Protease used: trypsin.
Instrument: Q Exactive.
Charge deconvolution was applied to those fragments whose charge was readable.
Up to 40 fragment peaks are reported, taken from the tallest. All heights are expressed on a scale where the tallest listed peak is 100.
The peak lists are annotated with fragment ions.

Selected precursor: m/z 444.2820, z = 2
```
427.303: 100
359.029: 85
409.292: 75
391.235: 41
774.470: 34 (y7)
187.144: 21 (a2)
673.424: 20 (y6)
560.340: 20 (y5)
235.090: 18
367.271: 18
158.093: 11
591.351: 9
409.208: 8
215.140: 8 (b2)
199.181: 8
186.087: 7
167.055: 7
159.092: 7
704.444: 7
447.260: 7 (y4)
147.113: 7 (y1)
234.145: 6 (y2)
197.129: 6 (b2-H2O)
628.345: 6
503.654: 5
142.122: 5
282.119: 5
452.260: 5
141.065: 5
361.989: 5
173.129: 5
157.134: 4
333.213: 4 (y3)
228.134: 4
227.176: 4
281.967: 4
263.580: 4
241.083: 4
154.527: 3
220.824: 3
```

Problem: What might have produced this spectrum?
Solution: ITLLNVSK, very high

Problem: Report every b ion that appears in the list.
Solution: b2.